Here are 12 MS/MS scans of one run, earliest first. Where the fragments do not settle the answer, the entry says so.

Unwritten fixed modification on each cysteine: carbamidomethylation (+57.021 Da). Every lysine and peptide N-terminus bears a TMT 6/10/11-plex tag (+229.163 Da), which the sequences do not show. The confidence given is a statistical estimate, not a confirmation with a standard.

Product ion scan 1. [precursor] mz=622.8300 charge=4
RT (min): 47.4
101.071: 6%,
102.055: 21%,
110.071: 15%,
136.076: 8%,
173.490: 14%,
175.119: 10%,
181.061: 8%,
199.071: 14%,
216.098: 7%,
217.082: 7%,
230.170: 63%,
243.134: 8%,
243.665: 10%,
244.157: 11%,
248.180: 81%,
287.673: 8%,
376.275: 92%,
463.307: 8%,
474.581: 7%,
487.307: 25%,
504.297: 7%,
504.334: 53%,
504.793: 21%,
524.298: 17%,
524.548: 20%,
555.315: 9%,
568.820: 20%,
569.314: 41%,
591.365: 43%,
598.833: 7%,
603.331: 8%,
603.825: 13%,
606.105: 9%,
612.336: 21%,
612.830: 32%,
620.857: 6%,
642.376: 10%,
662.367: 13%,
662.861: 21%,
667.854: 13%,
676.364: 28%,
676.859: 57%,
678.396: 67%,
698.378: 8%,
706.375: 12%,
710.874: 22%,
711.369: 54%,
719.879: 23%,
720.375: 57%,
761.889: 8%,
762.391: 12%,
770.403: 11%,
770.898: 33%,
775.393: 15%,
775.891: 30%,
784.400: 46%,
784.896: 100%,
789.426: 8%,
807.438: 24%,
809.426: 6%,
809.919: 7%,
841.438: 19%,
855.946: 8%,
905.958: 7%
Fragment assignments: y1 +K = 376.275, y2 +Q = 504.334, y3 +S = 591.365, y4 +S = 678.396, y5 +E = 807.438, b4^2 = 504.793, b5^2 +E = 569.314, b6^2 +S = 612.830, b7^2 +Q = 676.859, b8^2 +S = 720.375, b9^2 +E = 784.896, b10^2 +L = 841.438, b11^2 +E = 905.958, y2-NH3 = 487.307, y2-NH3^2 = 244.157, y3-NH3^2 = 287.673, y5-H2O = 789.426, b6-H2O^2 = 603.825, b7-H2O^2 = 667.854, b8-H2O^2 = 711.369, b9-H2O^2 = 775.891, int(ES-H2O) = 199.071, int(SQ) = 216.098, int(ES) = 217.082, int(EL) = 243.134, imm. Q = 101.071, imm. E = 102.055, imm. Y = 136.076, cleaved tag = 230.170
Match: Q[Deamidated]KYEESQSELESSQK
Posterior probability: 75%
Lower-ranked matches: QKYEESQ[Deamidated]SELESSQK, probability 20%
The fragments leave the site open.

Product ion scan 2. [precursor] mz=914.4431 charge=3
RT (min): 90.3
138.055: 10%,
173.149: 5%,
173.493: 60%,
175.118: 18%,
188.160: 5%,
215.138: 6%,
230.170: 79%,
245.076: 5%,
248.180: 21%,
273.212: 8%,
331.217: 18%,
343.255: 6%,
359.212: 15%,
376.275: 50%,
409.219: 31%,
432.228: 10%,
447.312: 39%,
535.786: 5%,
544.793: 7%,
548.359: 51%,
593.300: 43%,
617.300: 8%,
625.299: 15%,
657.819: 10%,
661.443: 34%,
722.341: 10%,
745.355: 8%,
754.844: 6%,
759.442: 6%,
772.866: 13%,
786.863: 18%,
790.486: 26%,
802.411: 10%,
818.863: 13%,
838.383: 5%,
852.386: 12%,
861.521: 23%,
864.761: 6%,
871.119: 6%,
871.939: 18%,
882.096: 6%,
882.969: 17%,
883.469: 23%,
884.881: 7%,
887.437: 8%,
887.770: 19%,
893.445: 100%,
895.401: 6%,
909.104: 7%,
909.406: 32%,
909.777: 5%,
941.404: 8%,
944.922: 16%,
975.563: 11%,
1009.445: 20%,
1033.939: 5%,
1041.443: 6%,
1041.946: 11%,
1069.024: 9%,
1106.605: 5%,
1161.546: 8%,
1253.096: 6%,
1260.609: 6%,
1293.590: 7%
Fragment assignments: y1 +K = 376.275, y2 +A = 447.312, y3 +T = 548.359, y4 +L = 661.443, y5 +E = 790.486, y6 +A = 861.521, y7 +N = 975.563, y8 +M = 1106.605, b1 +E = 359.212, a1 = 331.217, cleaved tag = 230.170
Match: EMTERLEEEEEMNAELTAK isolated at M+1
Posterior probability: 75%
Lower-ranked matches: EMTERLEEEEEMN[Deamidated]AELTAK, probability 15%
Either deamidation, or the instrument picked a heavier isotope.

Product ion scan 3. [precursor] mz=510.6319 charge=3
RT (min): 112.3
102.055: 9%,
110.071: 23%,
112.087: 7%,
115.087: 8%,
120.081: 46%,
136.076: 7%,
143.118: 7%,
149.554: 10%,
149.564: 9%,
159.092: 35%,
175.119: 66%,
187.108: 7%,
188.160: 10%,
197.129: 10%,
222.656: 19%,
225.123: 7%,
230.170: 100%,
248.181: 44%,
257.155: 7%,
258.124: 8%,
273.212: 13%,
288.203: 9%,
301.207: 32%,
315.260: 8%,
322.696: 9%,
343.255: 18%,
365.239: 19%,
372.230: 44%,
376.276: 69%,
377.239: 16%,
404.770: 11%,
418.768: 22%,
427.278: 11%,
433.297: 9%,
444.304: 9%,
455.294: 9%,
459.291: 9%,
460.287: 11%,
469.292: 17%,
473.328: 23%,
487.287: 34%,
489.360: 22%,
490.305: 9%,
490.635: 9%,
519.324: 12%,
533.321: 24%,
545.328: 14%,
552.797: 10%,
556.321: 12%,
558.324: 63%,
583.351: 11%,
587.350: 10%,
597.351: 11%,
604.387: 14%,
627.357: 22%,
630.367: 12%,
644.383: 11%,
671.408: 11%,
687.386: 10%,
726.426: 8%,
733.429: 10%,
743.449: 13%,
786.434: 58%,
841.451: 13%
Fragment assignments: y1 +R = 175.119, y3 +LR = 444.304, y3^2 = 222.656, y5 +AE = 644.383, y5^2 = 322.696, y6 +V = 743.449, y6^2 = 372.230, b1 +A = 301.207, b2 +W = 487.287, b3 +A = 558.324, b4 +L = 671.408, b5 +D = 786.434, y3-NH3 = 427.278, y4-NH3 = 556.321, y5-NH3 = 627.357, y6-NH3 = 726.426, y7-NH3 = 841.451, a1 = 273.212, a2 = 459.291, int(WA) = 258.124, imm. E = 102.055, imm. R-NH3 = 112.087, imm. W = 159.092, cleaved tag = 230.170
Match: AWALDVAELRR isolated at M+1
Posterior probability: 99%

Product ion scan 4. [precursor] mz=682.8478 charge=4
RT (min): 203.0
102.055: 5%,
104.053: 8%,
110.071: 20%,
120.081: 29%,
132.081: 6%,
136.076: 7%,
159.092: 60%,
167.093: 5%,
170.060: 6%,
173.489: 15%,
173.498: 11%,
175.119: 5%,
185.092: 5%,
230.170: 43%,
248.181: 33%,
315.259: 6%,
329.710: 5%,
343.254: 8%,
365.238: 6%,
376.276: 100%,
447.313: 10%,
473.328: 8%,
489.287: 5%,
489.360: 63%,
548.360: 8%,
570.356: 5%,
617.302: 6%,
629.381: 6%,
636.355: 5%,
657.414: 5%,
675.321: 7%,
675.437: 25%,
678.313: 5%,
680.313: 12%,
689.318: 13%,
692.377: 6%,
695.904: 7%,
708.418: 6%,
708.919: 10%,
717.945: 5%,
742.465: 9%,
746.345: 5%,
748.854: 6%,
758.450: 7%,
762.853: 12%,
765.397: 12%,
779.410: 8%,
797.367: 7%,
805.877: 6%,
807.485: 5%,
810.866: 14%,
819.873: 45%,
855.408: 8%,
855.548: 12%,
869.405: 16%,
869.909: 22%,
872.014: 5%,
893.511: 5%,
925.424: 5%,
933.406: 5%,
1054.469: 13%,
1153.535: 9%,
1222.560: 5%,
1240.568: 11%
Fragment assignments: y1 +K = 376.276, y2 +L = 489.360, y3 +W = 675.437, y5 +SM = 893.511, b3 +TAS = 489.287, b4 +F = 636.355, b5 +E = 765.397, b6 +C = 925.424, b7 +E = 1054.469, b8 +V = 1153.535, b9 +S = 1240.568, b10^2 +H = 689.318, b11^2 +F = 762.853, b12^2 +N = 819.873, b13^2 +V = 869.405, y3-NH3^2 = 329.710, y11-NH3^2 = 779.410, b9-H2O = 1222.560, b10-H2O^2 = 680.313, b12-H2O^2 = 810.866, int(PS) = 185.092, imm. E = 102.055, imm. M = 104.053, imm. H = 110.071, imm. F = 120.081, imm. W = 159.092, cleaved tag = 230.170, b13^2 iso1 = 869.909
Match: TASFECEVSHFNVPSMWLK isolated at M+1
Posterior probability: 99%

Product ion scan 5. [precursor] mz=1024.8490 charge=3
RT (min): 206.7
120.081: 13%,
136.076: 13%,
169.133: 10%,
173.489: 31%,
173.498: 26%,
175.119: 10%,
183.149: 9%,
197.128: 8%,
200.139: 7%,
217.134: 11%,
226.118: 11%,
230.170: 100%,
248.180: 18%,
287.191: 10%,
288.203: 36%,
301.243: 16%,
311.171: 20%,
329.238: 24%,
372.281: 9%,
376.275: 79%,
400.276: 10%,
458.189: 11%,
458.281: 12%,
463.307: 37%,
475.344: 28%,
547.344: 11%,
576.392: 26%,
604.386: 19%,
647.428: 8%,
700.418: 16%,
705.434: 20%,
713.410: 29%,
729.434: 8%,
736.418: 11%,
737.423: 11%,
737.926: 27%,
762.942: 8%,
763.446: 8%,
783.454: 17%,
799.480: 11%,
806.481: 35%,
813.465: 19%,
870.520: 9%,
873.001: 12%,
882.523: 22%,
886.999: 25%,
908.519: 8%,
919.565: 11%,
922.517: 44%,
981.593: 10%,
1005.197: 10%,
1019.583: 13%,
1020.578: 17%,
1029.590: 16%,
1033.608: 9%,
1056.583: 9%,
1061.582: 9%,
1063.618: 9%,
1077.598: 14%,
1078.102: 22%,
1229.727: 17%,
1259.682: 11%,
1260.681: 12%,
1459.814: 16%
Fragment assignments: y1 +K = 376.275, y2 +S = 463.307, y4 +SW = 736.418, y7 +PDI = 1061.582, y9 +PT = 1259.682, b1 +V = 329.238, b7 = 783.454, b8 +V = 882.523, b9 +F = 1029.590, a1 = 301.243, int(PAG) = 226.118, imm. F = 120.081, imm. Y = 136.076, cleaved tag = 230.170, y4 iso1 = 737.423, y9 iso1 = 1260.681
Match: VPAGSAAVFPCM[Oxidation]ASGYPTPDISWSK isolated at M+2
Posterior probability: 75%
Lower-ranked matches: VPAGSAAVFP[Oxidation]CMASGYPTPDISWSK isolated at M+2, probability 15%
The fragments leave the site open.

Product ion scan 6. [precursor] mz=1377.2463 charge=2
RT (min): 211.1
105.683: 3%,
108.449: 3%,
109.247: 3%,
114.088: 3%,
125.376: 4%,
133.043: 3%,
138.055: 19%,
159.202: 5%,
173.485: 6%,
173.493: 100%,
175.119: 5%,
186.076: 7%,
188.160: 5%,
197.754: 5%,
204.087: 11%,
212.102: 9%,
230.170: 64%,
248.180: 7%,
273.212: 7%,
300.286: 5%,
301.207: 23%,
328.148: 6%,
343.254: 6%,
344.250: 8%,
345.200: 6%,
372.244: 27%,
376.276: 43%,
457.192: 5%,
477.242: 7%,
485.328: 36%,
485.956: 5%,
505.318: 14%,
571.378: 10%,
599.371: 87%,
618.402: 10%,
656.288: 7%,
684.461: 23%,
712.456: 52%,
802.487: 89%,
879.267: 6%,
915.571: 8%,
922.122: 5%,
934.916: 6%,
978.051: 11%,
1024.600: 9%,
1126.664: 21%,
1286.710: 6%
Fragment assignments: y1 +K = 376.276, y2 +E = 505.318, y3 +L = 618.402, y5 +PS = 802.487, y6 +I = 915.571, y8 +PN = 1126.664, b1 +A = 301.207, b2 +A = 372.244, b3 +L = 485.328, b4 +N = 599.371, b5 +L = 712.456, b8 +PTN = 1024.600, a1 = 273.212, a2 = 344.250, a4 = 571.378, a5 = 684.461, int(PN) = 212.102, int(PTNVED) = 656.288, imm. C(cam) = 133.043, cleaved tag = 230.170
Match: AALNLPTNVEDVCPNIPSLEK isolated at M+1
Posterior probability: 98%

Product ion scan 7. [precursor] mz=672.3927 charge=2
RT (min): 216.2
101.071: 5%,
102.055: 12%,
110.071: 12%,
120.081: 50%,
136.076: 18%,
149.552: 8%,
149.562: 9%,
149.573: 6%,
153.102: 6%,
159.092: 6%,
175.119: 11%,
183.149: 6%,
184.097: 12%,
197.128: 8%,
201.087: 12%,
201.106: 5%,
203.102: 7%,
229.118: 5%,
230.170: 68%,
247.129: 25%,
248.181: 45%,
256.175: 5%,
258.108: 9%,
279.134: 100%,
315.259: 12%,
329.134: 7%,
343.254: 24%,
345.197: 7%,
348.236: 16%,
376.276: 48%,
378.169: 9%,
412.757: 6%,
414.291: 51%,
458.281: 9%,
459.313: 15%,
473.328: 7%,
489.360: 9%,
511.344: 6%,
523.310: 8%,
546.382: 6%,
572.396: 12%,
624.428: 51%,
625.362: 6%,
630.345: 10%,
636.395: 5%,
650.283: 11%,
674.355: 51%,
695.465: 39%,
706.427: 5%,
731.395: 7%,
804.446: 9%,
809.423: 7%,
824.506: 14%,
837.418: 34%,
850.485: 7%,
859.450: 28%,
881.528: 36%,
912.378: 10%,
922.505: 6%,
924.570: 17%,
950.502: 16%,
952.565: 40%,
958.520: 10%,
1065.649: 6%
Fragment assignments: y2 +PY = 279.134, b1 +I = 343.254, b2 +A = 414.291, b3 +P = 511.344, b4 +L = 624.428, b5 +A = 695.465, b6 +E = 824.506, b7 +G = 881.528, b8 +A = 952.565, b9 +L = 1065.649, a1 = 315.259, a8 = 924.570, int(AEG) = 258.108, imm. E = 102.055, imm. Y = 136.076, cleaved tag = 230.170
Match: IAPLAEGALPY
Posterior probability: 99%

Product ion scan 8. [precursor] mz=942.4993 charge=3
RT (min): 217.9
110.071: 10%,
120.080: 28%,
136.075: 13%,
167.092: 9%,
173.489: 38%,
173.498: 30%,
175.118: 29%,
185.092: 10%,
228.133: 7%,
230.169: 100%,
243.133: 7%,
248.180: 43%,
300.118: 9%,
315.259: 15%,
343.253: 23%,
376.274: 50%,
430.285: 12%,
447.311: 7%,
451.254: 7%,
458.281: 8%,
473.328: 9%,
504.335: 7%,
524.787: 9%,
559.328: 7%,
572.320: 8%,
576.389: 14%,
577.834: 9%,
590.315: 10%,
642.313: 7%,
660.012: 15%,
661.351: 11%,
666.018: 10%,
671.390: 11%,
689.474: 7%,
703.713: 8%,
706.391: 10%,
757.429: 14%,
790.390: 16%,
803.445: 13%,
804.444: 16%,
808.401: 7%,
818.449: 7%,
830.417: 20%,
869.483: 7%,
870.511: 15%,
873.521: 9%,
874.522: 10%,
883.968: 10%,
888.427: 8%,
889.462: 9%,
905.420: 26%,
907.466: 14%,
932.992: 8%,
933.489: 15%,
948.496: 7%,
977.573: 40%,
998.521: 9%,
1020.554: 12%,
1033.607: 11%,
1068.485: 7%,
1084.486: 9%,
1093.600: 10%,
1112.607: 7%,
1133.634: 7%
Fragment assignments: y1 +K = 376.274, y3 +SL = 576.389, y4 +L = 689.474, y7 +SEQ = 1033.607, b2 +EV = 458.281, b3 +T = 559.328, b4 +F = 706.391, b6 +NS = 907.466, b7 +L = 1020.554, b8 +L = 1133.634, b6-H2O = 889.462, a2 = 430.285, imm. F = 120.080, cleaved tag = 230.169
Match: EVTFNSLLCPSDAGASEQLSLK isolated at M+1
Posterior probability: 90%

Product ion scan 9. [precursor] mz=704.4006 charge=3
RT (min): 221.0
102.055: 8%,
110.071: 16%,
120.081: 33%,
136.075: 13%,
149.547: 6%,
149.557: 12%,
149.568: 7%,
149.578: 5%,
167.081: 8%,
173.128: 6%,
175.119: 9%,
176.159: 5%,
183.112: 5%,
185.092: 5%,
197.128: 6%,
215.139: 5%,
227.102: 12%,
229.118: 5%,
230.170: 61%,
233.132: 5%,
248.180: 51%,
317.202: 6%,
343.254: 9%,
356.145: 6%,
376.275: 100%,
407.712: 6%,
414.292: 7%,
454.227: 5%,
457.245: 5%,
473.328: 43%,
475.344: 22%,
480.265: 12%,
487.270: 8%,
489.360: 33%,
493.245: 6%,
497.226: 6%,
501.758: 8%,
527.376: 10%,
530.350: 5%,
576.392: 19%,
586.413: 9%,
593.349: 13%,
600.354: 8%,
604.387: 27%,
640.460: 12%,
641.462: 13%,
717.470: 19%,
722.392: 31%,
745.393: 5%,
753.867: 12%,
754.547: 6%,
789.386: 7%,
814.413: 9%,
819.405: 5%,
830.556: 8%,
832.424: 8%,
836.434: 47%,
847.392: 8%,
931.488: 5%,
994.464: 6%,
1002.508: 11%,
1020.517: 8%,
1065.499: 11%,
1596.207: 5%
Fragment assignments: y1 +K = 376.275, y2 +L = 489.360, y3 +D = 604.387, y4 +L = 717.470, y5 +L = 830.556, b1 +S = 317.202, b2 +Y = 480.265, b3 +L = 593.349, b4 +E = 722.392, b5 +N = 836.434, b7 +PS = 1020.517, b5-NH3 = 819.405, b7-H2O = 1002.508, int(LENP) = 454.227, imm. E = 102.055, imm. Y = 136.075, cleaved tag = 230.170
Match: SYLENPSLM[Oxidation]LLDLK isolated at M+1
Posterior probability: 99%

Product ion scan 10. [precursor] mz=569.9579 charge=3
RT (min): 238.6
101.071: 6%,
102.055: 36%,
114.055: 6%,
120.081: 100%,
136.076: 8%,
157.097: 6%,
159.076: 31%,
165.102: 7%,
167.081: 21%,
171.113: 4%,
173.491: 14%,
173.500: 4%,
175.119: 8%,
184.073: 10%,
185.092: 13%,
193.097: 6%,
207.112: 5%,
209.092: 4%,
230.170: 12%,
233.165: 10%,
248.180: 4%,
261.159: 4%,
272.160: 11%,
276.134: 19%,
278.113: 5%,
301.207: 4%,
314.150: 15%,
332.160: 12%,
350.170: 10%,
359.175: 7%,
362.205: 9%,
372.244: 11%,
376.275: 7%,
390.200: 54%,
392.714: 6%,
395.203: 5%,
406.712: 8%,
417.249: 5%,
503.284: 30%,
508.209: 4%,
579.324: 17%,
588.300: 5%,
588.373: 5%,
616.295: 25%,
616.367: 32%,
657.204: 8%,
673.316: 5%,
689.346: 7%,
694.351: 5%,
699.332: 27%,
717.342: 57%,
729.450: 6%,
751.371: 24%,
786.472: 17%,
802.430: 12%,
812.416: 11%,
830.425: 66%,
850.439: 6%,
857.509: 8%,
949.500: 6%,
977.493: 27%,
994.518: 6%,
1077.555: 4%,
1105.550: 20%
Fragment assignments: -
Match: no confident match

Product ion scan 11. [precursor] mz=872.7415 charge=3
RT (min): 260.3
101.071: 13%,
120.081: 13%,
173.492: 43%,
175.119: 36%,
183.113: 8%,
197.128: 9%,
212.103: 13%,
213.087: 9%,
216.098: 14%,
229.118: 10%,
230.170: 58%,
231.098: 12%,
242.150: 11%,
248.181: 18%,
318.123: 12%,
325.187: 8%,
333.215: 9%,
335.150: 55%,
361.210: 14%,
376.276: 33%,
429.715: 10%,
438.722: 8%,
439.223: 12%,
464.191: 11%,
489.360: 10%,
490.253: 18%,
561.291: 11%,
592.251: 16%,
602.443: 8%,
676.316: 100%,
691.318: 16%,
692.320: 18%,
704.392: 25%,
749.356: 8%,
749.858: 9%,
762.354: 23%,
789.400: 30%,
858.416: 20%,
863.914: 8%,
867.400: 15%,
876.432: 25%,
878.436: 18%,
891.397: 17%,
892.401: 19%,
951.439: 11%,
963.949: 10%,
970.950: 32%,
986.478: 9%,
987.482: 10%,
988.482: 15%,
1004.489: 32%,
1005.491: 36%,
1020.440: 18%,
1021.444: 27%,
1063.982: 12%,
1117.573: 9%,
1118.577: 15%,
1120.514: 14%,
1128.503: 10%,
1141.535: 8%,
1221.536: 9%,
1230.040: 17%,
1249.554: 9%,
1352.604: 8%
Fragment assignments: y1 +R = 175.119, y2 +C = 335.150, y3 +E = 464.191, y4 +Q = 592.251, y5 +V = 691.318, y6 +A = 762.354, y7 +E = 891.397, y8 +E = 1020.440, y16^2 = 970.950, y18^2 +AD = 1063.982, y19^2 +E = 1128.503, b1 +M = 361.210, b2 +E = 490.253, b3 +A = 561.291, b4 +D = 676.316, b5 +L = 789.400, b6 +S = 876.432, b7 +Q = 1004.489, b8 +L = 1117.573, y2-NH3 = 318.123, b6-H2O = 858.416, b7-H2O = 986.478, a1 = 333.215, int(SQ) = 216.098, int(DL) = 229.118, int(QL) = 242.150, imm. Q = 101.071, cleaved tag = 230.170, y7 iso1 = 892.401, b7-H2O iso1 = 987.482, b7 iso1 = 1005.491
Match: MEADLSQLQTEVEEAVQECR with a sodium ion in place of a proton (+21.982 Da); the site is not settled
Posterior probability: 90%

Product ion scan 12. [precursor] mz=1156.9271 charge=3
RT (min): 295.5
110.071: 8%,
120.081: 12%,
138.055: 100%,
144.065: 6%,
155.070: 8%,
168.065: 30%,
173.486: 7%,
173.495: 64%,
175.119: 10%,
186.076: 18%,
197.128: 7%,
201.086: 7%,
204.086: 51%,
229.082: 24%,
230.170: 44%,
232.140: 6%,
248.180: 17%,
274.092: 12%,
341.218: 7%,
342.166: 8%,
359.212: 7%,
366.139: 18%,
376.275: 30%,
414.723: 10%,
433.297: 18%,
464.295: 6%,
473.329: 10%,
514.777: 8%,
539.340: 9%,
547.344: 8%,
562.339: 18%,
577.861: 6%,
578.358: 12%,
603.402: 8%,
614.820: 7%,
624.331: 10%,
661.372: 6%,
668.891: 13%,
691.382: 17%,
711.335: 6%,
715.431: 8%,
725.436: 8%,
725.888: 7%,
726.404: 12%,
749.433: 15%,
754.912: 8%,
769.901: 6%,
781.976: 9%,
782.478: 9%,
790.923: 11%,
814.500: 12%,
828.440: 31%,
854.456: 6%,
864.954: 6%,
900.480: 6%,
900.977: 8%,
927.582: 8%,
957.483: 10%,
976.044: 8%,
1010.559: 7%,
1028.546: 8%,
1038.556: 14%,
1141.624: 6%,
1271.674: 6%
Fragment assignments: -
Match: unidentified

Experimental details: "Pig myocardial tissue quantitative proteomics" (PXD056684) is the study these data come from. Organism of origin: Sus scrofa domesticus. Conditions of this sample: strain: Large White; material: myocardial tissue. The protease used was trypsin. The spectra come from Orbitrap Fusion, and fragmentation was by HCD.